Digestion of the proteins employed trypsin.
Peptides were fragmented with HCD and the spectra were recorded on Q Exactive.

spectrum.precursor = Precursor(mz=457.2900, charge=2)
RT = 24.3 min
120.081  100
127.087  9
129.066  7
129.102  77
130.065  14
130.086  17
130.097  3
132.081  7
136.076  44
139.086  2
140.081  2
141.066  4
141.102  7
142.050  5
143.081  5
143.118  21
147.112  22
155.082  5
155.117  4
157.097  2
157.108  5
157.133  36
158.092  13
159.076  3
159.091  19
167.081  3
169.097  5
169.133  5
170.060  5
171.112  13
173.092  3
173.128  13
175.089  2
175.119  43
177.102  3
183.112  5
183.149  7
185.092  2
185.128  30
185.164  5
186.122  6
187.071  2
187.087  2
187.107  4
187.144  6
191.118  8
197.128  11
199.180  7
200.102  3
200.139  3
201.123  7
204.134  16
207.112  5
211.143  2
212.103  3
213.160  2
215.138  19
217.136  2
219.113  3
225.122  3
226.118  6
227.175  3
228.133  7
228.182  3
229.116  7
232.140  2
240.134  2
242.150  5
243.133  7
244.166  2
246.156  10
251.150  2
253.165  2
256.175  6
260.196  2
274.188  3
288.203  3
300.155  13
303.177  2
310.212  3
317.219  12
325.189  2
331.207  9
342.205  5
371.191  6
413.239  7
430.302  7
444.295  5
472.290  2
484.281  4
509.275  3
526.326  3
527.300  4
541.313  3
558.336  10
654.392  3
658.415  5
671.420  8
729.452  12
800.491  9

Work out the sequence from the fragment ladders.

The uncharged mass of the precursor at m/z 457.2900 (2+) is 912.565 Da.

y ladder as read from the C-terminus, with water plus a proton (19.018) as the base:
y1 147.112: +128.094 = K
y2 204.134: +57.022 = G
y3 317.219: +113.085 = L/I
y4 430.302: +113.083 = L/I
y6 658.415: +228.113 = a gap that could be D + L/I, or E + V, or M + P
y7 729.452: +71.037 = A
y8 800.491: +71.039 = A
Interval from the last y ion to the full peptide (MH+): 113.08 = L/I

The b series is read from the N-terminus and starts from a proton (1.007):
b2 185.128: +184.121 = a gap that could be A + L/I
b(n) 484.281: +299.153 = a gap that could be L/I + W

Result: LAA[gap 228.113]LLGK, incomplete where a mass is shown. Leu and Ile weigh the same, so both are written L.

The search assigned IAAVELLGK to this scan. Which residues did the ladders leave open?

Gap 228.113 -> VE (228.111)
Its calculated mass is 912.564 Da, and the precursor gives 912.565.

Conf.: secure, 99%
Identified fragments:
129.102  y1-H2O
130.086  y1-NH3
147.112  y1
157.133  a2
185.128  b2
186.122  y2-H2O
187.107  y2-NH3
204.134  y2
317.219  y3
430.302  y4
484.281  b5
658.415  y6
729.452  y7
800.491  y8